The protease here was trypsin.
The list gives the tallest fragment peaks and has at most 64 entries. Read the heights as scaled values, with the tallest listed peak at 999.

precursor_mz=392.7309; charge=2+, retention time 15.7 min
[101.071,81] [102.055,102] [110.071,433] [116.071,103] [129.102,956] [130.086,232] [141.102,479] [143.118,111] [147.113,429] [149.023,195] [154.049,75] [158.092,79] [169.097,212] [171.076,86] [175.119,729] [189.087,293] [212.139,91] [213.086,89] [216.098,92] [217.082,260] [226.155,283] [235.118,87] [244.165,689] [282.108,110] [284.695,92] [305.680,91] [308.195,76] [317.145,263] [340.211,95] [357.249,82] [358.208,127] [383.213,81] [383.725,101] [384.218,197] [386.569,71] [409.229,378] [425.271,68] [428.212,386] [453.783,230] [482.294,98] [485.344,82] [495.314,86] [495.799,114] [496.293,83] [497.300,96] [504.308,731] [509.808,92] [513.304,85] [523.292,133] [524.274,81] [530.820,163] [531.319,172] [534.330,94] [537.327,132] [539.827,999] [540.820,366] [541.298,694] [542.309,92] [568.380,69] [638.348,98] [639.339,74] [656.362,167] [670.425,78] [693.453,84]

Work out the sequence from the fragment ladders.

A precursor at m/z 392.7309 with charge 2+ means a neutral mass of 783.447 Da.

Beginning at water plus a proton (19.018), read the y ions from the C-terminus:
y1 147.113: +128.095 = K
y2 244.165: +97.052 = P
y3 357.249: +113.084 = L/I
y ion 656.362: +299.113 = a gap, not read here
MH+ - last y ion: 128.09 = K

b ions: N-terminus first, starting mass one proton (1.007):
b2 226.155: +225.148 = perhaps K + P (order unknown)
b4 428.212: +202.057 = perhaps D + S (order unknown)
b5 541.298: +113.086 = L/I
b6 638.348: +97.050 = P
From the last b ion up to MH+ less water: 128.10 = K

b 226.155 plus y 656.362 differs from the neutral mass plus two protons by 97.06 = P

Putting the steps together: KP[202.057]LPK. This is not a full sequence. Each L may be isoleucine.

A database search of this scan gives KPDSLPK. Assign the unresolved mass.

DS weighs 202.059, for the gap of 202.057.
The whole peptide comes to 783.449 Da, against 783.447 measured.

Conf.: 0.95
Marked peaks: y1 (147.113) | y2 (244.165) | y3 (357.249) | y6 (656.362) | b2 (226.155) | b4 (428.212) | b5 (541.298) | b6 (638.348) | y1-H2O (129.102) | y1-NH3 (130.086) | y6-NH3 (639.339) | b5-H2O (523.292) | b5-NH3 (524.274) | a5 (513.304) | p-H2O^2+ (383.725) | p-NH3^2+ (384.218)